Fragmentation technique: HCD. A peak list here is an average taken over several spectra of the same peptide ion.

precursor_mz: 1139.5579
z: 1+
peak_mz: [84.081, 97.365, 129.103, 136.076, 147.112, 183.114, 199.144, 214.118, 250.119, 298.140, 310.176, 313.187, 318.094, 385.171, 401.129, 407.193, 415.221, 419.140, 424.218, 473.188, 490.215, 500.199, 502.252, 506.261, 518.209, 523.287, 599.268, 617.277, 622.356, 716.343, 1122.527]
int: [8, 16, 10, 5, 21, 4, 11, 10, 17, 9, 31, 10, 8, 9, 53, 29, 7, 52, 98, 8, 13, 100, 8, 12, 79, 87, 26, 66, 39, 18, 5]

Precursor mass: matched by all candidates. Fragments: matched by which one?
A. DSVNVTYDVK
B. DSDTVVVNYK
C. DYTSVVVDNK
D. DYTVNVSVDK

B. b and y ions matched: 1 for A, 10 for B, 1 for C and 1 for D.

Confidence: 0.99
Ion assignments:
mz,ion
147.11,y1
310.18,y2
424.22,y3
523.29,y4
622.36,y5
318.09,b3
419.14,b4
518.21,b5
617.28,b6
716.34,b7
129.10,y1-H2O
500.20,b5-H2O
599.27,b6-H2O
490.22,a5
1122.53,parent-NH3
199.14,int(VV)
214.12,int(VN)
313.19,int(VVN)
415.22,int(DTVV)
84.08,Imm-K-NH3
136.08,Imm-Y